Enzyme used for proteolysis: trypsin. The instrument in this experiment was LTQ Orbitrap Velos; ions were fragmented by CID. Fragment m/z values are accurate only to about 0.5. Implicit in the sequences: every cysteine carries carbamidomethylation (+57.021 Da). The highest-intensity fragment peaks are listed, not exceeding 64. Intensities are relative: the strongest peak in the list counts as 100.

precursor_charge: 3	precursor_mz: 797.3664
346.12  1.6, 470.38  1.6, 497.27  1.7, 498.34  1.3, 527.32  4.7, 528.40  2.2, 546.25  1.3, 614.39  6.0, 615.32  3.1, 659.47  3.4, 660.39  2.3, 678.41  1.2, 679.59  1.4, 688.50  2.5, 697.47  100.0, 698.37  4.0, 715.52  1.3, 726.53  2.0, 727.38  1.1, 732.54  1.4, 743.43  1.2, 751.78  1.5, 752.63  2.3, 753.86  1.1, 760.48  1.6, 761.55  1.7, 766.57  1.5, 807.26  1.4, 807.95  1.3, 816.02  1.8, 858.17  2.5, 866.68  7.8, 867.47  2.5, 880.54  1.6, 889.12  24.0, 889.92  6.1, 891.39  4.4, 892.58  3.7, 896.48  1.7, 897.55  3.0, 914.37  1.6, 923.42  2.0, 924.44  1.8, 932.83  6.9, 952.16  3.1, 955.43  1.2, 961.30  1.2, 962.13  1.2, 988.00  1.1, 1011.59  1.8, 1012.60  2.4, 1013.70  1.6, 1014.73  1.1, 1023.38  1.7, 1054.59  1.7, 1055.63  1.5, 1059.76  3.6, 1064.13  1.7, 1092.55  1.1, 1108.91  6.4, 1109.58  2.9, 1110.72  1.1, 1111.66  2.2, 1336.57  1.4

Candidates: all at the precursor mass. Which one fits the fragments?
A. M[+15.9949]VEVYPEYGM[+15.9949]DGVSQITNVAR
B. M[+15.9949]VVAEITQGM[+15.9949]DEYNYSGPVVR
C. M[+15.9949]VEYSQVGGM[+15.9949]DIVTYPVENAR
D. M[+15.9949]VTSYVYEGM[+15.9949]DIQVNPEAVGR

(B)

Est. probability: 90%
Fragment assignments:
b15^2+: 889.12
y15^2+: 866.68
y6: 614.39
y5: 527.32
y8: 891.39
b6: 659.47
y6 13C: 615.32
y5 13C: 528.40